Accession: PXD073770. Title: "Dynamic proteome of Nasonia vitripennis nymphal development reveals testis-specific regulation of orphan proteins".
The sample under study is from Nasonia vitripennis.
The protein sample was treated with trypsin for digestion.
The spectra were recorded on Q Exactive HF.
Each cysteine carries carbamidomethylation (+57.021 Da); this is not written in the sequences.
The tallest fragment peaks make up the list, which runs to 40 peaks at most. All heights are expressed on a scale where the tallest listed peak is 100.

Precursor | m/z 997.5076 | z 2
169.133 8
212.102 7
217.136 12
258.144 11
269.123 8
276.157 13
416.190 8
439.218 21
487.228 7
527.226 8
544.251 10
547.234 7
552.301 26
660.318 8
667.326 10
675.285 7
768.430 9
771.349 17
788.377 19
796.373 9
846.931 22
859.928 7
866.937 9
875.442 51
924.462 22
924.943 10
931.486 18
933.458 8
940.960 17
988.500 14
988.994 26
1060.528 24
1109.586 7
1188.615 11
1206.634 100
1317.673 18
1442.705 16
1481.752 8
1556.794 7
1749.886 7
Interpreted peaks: 212.10 -> int(PN) | 217.14 -> a2 | 258.14 -> y2-H2O | 269.12 -> int(GPN) | 276.16 -> y2 | 416.19 -> int(GPNF) | 439.22 -> y3 | 487.23 -> int(PNFQ) | 552.30 -> y4 | 660.32 -> b6 | 667.33 -> y5 | 771.35 -> b7-NH3 | 788.38 -> b7 | 796.37 -> y6 | 846.93 -> y14(2+) | 859.93 -> b15(2+) | 866.94 -> y15-NH3(2+) | 875.44 -> y15(2+) | 924.46 -> y7 | 940.96 -> y16(2+) | 988.50 -> prec-H2O(2+) | 988.99 -> prec-NH3(2+) | 1109.59 -> y9 | 1188.62 -> y10-H2O | 1206.63 -> y10 | 1317.67 -> y11-NH3 | 1442.71 -> b13 | 1481.75 -> y12 | 1749.89 -> y15
Best match: IMGPNFQPGKKEDLYEK 0.99
Mods: none
Formula: C90H140N22O27S
Calculated mass: 1992.9979 Da
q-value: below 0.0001
Source protein: Tr-type G domain-containing protein (A0A7M7G7I0)
Residues: 415-431
Protein's organism: Nasonia vitripennis
Measured neutral mass: 1993.001 Da
Order not fixed by the main ion series: P4-N5, G9-K10, E16-K17